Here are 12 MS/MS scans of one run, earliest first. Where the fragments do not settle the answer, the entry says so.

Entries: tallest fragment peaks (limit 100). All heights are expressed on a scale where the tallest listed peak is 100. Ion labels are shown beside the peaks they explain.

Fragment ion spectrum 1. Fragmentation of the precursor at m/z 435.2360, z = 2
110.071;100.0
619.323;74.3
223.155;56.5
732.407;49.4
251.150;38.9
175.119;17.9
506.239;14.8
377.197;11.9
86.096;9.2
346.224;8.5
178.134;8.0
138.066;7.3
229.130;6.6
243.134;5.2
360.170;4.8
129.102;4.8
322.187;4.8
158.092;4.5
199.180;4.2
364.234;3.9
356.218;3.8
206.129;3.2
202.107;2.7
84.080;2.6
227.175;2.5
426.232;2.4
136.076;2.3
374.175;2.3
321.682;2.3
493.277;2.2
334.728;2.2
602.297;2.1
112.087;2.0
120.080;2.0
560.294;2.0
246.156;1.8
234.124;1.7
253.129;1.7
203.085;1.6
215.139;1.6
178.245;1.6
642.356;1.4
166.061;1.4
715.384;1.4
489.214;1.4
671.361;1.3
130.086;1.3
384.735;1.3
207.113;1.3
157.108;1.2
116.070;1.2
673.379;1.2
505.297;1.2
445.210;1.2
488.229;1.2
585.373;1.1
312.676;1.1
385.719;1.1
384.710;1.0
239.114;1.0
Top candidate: unassigned

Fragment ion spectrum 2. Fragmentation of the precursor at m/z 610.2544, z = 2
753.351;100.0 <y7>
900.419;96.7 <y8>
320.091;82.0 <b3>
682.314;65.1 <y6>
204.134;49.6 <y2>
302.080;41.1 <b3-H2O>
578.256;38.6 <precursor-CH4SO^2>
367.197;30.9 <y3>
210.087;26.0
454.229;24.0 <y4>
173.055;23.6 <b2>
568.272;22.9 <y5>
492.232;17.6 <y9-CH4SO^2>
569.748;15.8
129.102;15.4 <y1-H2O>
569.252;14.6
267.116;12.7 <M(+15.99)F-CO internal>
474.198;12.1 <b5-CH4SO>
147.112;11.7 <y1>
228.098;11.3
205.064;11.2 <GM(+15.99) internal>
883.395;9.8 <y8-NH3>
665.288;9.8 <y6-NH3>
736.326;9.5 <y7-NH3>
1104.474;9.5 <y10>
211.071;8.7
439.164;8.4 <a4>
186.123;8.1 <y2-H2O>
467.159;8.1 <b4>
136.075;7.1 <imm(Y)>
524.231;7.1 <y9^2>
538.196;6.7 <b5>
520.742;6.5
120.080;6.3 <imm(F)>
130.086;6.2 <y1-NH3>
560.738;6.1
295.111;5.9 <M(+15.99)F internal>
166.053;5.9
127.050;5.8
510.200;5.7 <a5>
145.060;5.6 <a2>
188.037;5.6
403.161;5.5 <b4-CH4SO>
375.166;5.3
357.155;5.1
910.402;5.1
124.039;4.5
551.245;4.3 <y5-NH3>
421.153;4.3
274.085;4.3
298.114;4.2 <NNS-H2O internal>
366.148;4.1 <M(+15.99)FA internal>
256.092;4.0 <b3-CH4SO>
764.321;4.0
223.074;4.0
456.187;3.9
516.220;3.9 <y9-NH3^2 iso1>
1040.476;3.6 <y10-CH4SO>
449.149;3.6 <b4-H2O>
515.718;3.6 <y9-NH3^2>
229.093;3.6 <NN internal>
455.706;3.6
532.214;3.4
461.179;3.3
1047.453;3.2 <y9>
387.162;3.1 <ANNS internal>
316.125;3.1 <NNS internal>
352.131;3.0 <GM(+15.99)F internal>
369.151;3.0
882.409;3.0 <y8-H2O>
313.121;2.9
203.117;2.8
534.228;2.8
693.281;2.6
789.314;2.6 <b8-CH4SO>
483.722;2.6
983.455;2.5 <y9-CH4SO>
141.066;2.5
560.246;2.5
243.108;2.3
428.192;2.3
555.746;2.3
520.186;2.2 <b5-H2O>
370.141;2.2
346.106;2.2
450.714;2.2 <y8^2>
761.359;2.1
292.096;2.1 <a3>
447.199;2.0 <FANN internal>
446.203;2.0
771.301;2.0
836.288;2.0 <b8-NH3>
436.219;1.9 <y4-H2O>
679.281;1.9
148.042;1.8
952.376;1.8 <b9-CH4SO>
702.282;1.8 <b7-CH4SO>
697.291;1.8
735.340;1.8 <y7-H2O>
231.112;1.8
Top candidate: N(+0.98)GM(+15.99)FANNSYGK
Match confidence: confident
Runners-up: none close
Chemical formula: C51H74N14O19S

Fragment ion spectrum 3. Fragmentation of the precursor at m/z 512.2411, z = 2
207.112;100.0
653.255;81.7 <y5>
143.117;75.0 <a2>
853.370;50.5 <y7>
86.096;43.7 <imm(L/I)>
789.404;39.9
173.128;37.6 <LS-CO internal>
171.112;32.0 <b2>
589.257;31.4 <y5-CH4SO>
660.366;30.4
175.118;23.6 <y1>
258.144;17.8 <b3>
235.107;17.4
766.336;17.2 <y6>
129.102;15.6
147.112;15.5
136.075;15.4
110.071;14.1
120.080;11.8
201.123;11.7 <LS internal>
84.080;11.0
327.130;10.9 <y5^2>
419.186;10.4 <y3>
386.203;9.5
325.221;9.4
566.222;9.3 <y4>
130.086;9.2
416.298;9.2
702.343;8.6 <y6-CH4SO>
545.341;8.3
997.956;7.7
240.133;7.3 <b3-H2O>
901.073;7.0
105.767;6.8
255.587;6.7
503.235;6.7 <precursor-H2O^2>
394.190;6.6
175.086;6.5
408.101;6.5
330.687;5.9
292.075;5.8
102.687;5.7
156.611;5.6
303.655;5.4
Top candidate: GLSISM(+15.99)EDR
Match confidence: confident
Runners-up: none close
Chemical formula: C40H70N12O17S

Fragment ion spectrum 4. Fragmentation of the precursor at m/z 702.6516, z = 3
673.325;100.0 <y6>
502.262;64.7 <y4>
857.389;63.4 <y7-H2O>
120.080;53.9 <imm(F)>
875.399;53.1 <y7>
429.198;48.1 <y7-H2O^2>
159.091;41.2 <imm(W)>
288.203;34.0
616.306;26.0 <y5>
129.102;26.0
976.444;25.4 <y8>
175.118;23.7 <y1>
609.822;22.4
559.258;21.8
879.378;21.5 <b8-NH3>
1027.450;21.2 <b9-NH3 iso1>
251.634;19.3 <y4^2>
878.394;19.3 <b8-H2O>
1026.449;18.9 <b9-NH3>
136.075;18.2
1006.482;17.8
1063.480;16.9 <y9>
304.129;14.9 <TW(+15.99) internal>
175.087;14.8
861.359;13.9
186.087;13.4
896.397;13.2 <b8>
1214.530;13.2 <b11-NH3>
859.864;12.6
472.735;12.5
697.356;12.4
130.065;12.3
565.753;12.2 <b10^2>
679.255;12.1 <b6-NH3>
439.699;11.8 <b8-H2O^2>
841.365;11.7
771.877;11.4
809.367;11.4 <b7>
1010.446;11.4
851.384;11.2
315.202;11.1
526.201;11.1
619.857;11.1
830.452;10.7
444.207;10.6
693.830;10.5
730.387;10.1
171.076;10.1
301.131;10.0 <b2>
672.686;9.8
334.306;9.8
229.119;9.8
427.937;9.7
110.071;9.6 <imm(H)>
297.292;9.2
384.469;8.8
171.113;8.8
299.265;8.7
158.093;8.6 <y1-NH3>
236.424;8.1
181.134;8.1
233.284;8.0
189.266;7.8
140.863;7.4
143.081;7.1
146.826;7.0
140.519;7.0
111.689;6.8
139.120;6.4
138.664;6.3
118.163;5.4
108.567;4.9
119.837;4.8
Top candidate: WNNGHSLSFSTW(+15.99)GNPTER
Match confidence: fairly confident
Runners-up: none close
Chemical formula: C92H128N28O30

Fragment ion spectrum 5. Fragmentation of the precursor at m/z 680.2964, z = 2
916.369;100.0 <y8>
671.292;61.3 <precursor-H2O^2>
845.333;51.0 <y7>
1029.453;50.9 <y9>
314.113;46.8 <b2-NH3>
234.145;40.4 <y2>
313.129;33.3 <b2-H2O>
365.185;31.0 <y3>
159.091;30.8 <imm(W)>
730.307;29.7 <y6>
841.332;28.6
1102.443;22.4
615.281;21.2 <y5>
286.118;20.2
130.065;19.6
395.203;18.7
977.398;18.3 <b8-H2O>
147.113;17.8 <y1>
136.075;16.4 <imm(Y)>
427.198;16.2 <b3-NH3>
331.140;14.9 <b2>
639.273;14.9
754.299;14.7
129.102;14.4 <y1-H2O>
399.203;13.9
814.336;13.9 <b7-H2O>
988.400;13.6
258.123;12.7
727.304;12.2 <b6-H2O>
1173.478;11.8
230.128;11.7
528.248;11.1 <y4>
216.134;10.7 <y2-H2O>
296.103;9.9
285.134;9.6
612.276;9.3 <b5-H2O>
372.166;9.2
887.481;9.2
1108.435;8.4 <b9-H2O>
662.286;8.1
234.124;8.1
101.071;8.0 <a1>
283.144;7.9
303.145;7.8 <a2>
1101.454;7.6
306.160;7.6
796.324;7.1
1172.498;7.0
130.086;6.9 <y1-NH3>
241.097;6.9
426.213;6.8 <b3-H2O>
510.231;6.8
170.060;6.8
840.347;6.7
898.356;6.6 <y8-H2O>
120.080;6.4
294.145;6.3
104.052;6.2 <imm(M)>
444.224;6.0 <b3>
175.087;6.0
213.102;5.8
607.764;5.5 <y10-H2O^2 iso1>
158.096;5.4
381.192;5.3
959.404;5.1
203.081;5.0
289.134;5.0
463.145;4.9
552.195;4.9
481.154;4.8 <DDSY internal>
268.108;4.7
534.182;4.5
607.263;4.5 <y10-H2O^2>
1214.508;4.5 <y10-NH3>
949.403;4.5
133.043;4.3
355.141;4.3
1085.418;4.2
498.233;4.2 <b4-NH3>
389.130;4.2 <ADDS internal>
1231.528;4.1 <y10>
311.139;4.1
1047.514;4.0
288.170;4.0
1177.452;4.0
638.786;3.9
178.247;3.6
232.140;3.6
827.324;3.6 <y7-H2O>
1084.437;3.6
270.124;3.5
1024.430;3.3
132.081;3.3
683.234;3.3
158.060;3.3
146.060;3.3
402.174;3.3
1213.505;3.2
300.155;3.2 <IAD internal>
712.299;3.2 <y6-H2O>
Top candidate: QW(+15.99)IADDSYMSK
Match confidence: fairly confident
Runners-up: none close
Chemical formula: C59H86N14O21S

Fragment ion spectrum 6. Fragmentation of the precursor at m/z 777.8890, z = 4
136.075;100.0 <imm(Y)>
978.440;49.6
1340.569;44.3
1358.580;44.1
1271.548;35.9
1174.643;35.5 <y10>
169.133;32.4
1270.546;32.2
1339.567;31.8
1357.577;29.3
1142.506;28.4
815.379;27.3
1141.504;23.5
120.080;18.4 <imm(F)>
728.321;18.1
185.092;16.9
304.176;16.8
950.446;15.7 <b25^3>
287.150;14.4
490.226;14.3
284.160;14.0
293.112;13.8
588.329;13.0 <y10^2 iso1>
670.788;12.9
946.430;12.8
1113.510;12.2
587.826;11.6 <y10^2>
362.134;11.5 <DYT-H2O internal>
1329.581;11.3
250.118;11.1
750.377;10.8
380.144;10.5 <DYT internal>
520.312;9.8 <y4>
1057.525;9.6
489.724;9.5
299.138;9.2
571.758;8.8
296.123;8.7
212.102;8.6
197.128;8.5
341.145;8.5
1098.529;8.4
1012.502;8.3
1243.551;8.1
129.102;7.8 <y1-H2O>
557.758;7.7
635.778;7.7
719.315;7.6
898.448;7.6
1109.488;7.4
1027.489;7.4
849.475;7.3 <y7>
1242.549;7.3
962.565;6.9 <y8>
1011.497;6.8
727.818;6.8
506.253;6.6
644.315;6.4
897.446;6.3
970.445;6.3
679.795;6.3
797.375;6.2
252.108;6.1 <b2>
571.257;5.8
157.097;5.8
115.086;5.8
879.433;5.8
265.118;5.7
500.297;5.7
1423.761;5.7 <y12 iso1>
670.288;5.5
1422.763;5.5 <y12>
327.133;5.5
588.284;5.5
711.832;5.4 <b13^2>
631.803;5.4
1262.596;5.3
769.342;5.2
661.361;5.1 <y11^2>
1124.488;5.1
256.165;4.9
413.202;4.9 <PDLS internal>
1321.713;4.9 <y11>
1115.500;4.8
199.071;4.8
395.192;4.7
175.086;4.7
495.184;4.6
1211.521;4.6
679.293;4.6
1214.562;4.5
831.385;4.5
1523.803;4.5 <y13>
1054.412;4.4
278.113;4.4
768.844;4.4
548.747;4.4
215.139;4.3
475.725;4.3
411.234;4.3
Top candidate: NHKLEN(+0.98)ITAGNNDYTTFPDLSNKPYLK
Match confidence: doubtful
Runners-up: NHKLENITAGN(+0.98)NDYTTFPDLSNKPYLK (doubtful); NHKLENITAGNN(+0.98)DYTTFPDLSNKPYLK (doubtful); NHKLENITAGNNDYTTFPDLSNKPYLK via the M+1 peak (doubtful)

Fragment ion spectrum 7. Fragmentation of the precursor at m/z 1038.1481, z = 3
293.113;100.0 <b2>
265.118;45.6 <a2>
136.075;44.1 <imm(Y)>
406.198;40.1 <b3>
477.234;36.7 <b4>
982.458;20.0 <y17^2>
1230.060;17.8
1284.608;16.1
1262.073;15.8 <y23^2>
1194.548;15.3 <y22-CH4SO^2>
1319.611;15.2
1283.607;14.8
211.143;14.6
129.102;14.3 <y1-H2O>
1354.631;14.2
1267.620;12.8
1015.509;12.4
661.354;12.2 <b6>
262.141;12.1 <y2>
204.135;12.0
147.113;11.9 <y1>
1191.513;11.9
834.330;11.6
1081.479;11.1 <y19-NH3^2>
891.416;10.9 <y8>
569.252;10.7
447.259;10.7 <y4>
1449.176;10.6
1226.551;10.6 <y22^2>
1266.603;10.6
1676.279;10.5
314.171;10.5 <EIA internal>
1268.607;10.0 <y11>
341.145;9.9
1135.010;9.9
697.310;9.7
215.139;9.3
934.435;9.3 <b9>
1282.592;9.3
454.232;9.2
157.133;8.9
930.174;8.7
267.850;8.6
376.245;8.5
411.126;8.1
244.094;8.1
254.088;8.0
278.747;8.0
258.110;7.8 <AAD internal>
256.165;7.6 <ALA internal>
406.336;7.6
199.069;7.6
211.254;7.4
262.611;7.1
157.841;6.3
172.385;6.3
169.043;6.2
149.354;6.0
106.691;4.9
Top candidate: YEIALAADSTNGFSM(+15.99)KETYLEAEN(+0.98)GKDK
Match confidence: fairly confident
Runners-up: none close
Chemical formula: C134H206N32O51S

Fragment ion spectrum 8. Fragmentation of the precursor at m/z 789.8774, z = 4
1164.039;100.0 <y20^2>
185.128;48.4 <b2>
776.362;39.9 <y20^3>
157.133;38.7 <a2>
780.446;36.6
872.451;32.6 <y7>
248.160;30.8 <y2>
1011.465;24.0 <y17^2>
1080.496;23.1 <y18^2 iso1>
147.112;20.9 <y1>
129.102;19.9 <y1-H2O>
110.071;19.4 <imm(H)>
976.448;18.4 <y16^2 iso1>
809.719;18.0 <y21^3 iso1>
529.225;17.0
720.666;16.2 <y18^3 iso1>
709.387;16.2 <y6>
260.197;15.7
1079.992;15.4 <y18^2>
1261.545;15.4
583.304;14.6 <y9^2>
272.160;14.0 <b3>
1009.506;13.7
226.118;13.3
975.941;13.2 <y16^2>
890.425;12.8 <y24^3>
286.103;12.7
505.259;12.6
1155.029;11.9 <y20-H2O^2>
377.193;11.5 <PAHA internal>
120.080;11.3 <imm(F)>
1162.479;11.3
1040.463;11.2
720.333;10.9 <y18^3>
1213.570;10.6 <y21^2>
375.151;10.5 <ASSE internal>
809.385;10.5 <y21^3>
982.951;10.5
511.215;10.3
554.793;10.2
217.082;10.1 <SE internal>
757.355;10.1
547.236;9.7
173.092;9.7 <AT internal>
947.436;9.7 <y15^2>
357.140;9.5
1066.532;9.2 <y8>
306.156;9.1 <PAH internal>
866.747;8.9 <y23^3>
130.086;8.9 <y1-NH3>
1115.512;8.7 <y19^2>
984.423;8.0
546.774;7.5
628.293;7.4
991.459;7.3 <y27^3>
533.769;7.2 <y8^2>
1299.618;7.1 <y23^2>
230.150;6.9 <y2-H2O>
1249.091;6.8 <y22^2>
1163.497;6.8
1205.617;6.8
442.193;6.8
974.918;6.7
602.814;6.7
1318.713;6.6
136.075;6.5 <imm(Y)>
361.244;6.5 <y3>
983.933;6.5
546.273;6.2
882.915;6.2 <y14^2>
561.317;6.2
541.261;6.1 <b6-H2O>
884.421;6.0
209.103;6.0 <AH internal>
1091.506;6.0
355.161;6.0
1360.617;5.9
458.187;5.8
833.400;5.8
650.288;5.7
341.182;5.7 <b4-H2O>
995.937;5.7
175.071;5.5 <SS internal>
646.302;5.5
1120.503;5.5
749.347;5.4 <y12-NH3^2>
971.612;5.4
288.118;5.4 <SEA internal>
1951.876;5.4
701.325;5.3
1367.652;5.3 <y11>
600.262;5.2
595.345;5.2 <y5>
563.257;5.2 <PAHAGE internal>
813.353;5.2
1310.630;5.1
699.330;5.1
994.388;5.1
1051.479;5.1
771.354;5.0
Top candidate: IASSEATAVPAHAGESYFSDVH(+57.02)YNSFITK
Match confidence: leaning
Runners-up: IASSEATAVPAHAGESYFSD(+57.02)VHYNSFITK (doubtful)
The doubt is over which residue is modified.

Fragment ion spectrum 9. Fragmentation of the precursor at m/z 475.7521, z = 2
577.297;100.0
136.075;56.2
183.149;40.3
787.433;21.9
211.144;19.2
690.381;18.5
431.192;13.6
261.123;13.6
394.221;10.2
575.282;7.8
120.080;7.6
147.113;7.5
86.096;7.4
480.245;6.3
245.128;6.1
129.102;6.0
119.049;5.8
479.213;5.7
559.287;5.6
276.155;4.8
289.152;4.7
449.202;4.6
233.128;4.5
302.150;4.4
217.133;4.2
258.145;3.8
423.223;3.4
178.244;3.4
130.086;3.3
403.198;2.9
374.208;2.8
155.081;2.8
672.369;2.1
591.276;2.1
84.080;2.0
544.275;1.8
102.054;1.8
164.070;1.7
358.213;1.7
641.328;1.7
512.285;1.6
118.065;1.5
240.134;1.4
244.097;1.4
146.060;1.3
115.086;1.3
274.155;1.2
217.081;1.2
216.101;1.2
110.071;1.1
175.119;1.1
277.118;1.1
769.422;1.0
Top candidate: unknown

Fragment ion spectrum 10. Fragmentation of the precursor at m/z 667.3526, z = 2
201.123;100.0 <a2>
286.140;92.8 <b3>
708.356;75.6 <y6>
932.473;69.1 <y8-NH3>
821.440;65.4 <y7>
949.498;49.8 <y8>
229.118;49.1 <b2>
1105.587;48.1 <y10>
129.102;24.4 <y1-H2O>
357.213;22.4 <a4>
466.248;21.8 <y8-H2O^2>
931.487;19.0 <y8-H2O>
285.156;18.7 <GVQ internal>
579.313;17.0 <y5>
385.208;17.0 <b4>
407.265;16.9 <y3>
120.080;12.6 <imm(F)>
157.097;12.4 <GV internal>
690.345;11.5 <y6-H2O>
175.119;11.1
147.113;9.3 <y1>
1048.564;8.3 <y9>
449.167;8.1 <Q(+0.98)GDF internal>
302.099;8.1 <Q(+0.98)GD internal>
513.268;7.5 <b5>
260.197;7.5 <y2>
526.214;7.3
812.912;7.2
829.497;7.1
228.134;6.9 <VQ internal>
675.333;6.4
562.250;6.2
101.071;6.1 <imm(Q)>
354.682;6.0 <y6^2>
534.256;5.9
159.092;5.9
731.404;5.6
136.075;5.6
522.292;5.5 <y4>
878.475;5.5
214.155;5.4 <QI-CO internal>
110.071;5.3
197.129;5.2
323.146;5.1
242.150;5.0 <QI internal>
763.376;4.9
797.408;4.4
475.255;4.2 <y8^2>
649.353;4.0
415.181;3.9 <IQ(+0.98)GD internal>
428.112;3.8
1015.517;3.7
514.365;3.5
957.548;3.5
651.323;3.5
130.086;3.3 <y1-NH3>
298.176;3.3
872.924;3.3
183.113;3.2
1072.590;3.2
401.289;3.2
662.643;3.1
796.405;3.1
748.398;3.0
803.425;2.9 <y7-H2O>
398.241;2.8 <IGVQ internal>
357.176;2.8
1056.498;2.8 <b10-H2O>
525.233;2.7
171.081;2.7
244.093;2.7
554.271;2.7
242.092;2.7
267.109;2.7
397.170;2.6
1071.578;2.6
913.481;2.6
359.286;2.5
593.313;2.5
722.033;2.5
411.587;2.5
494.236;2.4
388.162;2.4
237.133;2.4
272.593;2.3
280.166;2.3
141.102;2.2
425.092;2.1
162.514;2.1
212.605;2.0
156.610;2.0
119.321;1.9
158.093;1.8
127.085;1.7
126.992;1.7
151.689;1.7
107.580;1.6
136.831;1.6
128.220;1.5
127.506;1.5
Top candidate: DIGVQIQ(+0.98)GDFLK
Match confidence: confident
Runners-up: none close
Chemical formula: C60H96N14O20

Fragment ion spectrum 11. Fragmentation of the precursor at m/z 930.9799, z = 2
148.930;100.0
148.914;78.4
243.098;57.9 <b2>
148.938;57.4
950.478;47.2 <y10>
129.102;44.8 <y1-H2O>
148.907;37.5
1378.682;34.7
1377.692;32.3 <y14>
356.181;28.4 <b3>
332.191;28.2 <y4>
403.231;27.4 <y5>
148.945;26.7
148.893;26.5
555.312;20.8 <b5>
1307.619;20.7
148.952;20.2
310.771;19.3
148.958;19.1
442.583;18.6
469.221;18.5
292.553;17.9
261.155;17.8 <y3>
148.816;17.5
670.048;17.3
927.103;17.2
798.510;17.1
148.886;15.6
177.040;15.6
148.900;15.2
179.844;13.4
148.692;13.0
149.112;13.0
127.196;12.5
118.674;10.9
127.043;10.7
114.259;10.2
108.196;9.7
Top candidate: (+26.02)-TDLKANEILMMATAAGGK
Match confidence: doubtful
Runners-up: none close

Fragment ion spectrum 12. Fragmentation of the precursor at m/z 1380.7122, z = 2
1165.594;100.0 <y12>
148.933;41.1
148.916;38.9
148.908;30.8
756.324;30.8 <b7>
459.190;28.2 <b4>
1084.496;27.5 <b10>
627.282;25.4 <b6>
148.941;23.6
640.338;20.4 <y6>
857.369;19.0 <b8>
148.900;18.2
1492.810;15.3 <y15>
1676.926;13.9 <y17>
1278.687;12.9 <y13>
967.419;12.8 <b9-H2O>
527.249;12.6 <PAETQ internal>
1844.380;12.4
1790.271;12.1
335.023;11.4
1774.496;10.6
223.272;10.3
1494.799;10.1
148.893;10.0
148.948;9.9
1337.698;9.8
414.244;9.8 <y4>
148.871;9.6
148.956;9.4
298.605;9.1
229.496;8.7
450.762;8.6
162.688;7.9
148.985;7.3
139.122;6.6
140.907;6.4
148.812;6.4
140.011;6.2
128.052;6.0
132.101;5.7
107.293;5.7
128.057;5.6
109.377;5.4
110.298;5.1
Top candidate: (+42.01)-IGDMPAETQVLALTIPANTAAPEAPAR
Match confidence: tentative
Runners-up: none close

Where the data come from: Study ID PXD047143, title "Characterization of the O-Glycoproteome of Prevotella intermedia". The sample was prepared from Prevotella intermedia ATCC 25611 = DSM 20706. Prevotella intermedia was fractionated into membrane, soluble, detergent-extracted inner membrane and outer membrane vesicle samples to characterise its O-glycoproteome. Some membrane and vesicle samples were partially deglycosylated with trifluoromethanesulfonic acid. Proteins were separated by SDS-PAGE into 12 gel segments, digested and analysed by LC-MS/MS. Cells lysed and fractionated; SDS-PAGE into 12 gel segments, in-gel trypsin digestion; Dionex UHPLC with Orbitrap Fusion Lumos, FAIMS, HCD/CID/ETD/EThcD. Sample conditions: strain: ATCC 25611. Peptides were generated by digestion with trypsin. Instrument = Orbitrap Fusion Lumos.